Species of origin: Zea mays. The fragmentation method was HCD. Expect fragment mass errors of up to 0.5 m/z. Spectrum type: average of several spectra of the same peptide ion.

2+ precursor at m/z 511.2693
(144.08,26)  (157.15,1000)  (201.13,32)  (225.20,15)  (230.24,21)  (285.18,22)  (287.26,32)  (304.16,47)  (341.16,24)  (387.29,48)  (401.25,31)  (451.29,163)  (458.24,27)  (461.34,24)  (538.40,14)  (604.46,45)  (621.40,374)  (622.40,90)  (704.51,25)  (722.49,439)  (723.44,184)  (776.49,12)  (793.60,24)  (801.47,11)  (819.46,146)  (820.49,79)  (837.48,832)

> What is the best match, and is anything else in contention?
ALDTGIFER
How sure: 0.99

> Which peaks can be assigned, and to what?
304.16 y2 | 451.29 y3 | 621.40 y5 | 722.49 y6 | 837.48 y7 | 401.25 b4 | 458.24 b5 | 287.26 y2-NH3 | 604.46 y5-NH3 | 704.51 y6-H2O | 157.15 a2 | 819.46 y7-H2O or a8 | 622.40 y5+i | 723.44 y6+i

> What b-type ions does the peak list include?
b4 and b5.

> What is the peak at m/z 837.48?
That's y7 at m/z 837.48, in other words the last 7 residues (DTGIFER), charge 1+.

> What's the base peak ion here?
m/z: 157.15 | Ion: a2 | Description: the first 2 residues (AL), charge 1+, minus CO